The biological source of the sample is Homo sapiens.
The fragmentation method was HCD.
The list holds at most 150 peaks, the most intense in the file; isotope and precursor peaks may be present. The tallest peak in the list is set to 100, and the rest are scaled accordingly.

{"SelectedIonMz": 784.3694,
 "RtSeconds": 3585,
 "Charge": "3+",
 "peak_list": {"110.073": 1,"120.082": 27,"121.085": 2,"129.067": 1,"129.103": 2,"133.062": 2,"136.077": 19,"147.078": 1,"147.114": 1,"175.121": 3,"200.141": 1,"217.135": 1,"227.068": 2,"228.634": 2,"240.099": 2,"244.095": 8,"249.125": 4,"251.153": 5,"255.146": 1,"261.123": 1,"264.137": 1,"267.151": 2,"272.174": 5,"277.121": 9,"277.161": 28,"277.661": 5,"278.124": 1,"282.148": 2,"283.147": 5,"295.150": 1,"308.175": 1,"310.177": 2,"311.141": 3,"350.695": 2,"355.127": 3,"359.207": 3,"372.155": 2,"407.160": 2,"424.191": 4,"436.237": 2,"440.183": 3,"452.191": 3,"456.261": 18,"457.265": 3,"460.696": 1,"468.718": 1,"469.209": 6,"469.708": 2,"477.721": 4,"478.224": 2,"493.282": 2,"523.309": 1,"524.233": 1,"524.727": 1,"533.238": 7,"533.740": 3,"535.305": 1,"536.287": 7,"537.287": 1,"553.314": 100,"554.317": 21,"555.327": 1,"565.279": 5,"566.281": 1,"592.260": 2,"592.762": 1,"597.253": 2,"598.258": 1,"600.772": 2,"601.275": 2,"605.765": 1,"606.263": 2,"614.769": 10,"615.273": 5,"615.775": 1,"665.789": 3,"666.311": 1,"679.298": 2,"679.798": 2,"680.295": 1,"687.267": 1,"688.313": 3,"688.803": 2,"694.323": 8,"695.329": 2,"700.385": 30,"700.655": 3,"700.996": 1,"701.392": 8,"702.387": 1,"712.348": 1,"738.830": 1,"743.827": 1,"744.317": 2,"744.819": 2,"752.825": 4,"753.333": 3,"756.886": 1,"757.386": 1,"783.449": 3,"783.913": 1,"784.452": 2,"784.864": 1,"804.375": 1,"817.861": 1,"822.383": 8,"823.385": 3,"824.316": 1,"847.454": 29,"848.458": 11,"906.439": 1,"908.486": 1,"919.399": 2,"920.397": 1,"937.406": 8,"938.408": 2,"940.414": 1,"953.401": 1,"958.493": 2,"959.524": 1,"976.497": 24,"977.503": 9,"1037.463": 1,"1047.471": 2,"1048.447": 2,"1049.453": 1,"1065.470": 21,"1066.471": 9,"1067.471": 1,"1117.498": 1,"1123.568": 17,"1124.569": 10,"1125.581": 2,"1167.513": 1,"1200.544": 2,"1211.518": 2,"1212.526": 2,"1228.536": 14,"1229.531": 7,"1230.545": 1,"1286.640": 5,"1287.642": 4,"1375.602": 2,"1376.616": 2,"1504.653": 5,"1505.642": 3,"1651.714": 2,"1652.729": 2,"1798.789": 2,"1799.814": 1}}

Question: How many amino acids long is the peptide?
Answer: Residue count: 19.

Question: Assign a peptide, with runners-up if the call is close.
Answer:
- LHGQEEQDQYFEFFPPSPR	very high, 99%

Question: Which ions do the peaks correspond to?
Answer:
y1+ 175.121
y2+ 272.174
y3+ 359.207
y4+ 456.261
y4++ 228.634
y5+ 553.314
y5++ 277.161
y6+ 700.385
y6++ 350.695
y7+ 847.454
y8+ 976.497
y9+ 1123.568
y10+ 1286.640
b2+ 251.153
b3+ 308.175
b4+ 436.237
b5+ 565.279
b6+ 694.323
b7+ 822.383
b8+ 937.406
b8++ 469.209
b9+ 1065.470
b9++ 533.238
b10+ 1228.536
b10++ 614.769
b11+ 1375.602
b12+ 1504.653
b12++ 752.825
b13+ 1651.714
b14+ 1798.789
y2-NH3+ 255.146
y5-H2O+ 535.305
y5-NH3+ 536.287
y8-H2O+ 958.493
b7-H2O+ 804.375
b8-H2O+ 919.399
b8-NH3++ 460.696
b9-NH3+ 1048.447
b9-H2O++ 524.233
b9-NH3++ 524.727
b10-NH3+ 1211.518
b10-H2O++ 605.765
b10-NH3++ 606.263
b11-H2O++ 679.298
b12-H2O++ 743.827
b12-NH3++ 744.317
a10+ 1200.544
internal QD 244.095
internal FE-CO 249.125
internal PPS-H2O 264.137
internal FE 277.121
internal PPS 282.148
internal YF-CO 283.147
internal YF 311.141
internal QDQ 372.155
internal DQY 407.160
internal FEF 424.191
internal YFE 440.183
internal HGQE 452.191
imm H 110.073
imm F 120.082
imm Y 136.077
imm F M+1 121.085
y5++ M+1 277.661
internal FE M+1 278.124
y4+ M+1 457.265
b8++ M+1 469.708
b9++ M+1 533.740
y5-NH3+ M+1 537.287
y5+ M+1 554.317
b5+ M+1 566.281
b10++ M+1 615.273
b10++ M+2 615.775
b11-H2O++ M+1 679.798
b11-H2O++ M+2 680.295
b6+ M+1 695.329
y6+ M+1 701.392
b12-NH3++ M+1 744.819
b12++ M+1 753.333
b7+ M+1 823.385
y7+ M+1 848.458
b8-H2O+ M+1 920.397
b8+ M+1 938.408
y8+ M+1 977.503
b9-NH3+ M+1 1049.453
b9+ M+1 1066.471
b9+ M+2 1067.471
y9+ M+1 1124.569
y9+ M+2 1125.581
b10-NH3+ M+1 1212.526
b10+ M+1 1229.531
y10+ M+1 1287.642
b11+ M+1 1376.616
b13+ M+1 1652.729